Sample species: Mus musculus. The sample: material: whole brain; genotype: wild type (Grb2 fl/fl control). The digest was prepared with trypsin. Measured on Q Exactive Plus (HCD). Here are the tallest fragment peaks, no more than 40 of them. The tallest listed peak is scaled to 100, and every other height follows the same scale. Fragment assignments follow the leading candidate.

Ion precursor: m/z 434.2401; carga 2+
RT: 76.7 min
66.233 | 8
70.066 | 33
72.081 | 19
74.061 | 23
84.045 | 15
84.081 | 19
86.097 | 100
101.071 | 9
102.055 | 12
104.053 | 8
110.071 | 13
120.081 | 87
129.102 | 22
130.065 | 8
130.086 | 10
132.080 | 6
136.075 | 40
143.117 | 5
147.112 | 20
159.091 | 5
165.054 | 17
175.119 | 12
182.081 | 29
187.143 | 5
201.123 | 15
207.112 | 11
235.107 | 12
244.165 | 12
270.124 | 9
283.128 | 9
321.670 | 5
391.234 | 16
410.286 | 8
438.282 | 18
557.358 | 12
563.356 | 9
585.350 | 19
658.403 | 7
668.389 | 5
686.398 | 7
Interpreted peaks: y_1+ +Y 182.081, y_2+ +T 283.128, b_4+ 438.282, b_5+ +F 585.350, b_6+ +T 686.398, b_6-H2O+ 668.389, a_4+ 410.286, a_5+ 557.358, a_6+ 658.403, imm(P) 70.066, imm(T) 74.061, imm(L/I) 86.097, imm(F) 120.081, imm(Y) 136.075
Peptide candidates: {"RPAIFTY": 0.80}